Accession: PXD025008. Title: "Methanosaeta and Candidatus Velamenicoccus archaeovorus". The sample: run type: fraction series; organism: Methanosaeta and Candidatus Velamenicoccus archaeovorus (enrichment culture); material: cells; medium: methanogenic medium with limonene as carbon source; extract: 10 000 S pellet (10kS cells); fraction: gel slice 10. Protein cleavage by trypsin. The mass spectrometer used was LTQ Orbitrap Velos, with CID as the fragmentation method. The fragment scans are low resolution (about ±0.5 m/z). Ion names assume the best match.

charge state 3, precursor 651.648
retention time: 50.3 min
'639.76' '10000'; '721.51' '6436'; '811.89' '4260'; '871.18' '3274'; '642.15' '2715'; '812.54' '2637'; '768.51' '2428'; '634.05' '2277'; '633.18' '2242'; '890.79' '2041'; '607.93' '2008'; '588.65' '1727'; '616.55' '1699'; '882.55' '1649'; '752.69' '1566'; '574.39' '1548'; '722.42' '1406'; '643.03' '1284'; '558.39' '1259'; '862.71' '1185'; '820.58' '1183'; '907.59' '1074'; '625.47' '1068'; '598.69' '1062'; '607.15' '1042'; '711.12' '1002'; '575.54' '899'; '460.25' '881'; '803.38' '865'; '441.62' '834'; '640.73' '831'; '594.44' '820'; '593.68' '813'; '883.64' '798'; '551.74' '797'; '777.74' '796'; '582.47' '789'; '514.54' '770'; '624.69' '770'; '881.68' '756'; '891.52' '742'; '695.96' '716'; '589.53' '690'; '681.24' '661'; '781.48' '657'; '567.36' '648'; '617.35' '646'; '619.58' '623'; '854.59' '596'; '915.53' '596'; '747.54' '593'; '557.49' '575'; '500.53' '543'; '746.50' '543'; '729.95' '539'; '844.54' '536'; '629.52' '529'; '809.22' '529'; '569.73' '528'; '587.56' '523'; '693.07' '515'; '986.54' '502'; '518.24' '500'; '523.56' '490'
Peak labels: 460.25 is y4, 574.39 is y5 +N, 721.51 is y6 +F, 820.58 is y7 +V, 907.59 is y8 +S, 711.12 is y12++, 768.51 is y13++ +N(+0.98), 811.89 is y14++ +S, 862.71 is y15++ +T, 567.36 is b11++, 747.54 is b14++ +VFN, 558.39 is b11-H2O++, 607.93 is b12-H2O++, 722.42 is y6 M+1
Top hit: GDGTSN(+0.98)EDRISVFNSVVR
Probability correct: 0.90
Molecular formula: C80H129N25O32 | Monoisotopic mass: 1951.9235 Da | Intensity explained: 30% | Observed mass: 1951.922 Da